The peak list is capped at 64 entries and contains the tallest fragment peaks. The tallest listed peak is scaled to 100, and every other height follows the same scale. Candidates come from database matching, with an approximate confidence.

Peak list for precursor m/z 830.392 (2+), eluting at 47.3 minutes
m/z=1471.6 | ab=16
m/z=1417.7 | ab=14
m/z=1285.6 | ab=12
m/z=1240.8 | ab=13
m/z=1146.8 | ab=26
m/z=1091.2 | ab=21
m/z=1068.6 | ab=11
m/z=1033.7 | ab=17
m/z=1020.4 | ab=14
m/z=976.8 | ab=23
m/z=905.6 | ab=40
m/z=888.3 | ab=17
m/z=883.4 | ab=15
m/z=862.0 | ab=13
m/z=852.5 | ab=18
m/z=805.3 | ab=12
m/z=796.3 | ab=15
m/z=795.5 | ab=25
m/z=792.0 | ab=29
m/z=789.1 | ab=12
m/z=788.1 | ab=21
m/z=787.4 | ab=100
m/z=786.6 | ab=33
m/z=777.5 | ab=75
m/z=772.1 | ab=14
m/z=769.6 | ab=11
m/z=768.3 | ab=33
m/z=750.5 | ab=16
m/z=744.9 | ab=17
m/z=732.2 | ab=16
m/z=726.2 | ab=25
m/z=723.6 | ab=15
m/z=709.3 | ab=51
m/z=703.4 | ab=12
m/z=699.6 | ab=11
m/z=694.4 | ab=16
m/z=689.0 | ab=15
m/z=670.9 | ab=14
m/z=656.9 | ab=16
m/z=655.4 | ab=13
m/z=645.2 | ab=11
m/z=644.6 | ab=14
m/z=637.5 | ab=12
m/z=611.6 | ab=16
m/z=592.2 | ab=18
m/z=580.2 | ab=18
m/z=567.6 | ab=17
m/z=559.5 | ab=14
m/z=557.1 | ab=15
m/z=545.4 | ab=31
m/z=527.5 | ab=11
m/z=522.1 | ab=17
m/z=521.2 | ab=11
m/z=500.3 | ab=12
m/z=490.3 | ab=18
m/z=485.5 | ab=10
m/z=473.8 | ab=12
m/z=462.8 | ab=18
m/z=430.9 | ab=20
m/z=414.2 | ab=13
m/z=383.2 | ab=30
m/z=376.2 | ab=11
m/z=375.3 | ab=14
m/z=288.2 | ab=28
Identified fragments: none
Match: unidentified
Measured neutral mass: 1658.769 Da

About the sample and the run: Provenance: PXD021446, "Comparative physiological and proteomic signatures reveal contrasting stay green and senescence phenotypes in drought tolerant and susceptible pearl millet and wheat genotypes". Species in the dataset: Triticum aestivum and [Pennisetum] glaucum subsp. monodii. Sample details: extract: total protein, SDS-PAGE pre-fractionated, in-gel tryptic digest. The sample was digested using trypsin. Instrument used: LTQ Orbitrap Elite. Fragmentation used: CID. Fragment masses are of low resolution, good to about 0.5 m/z.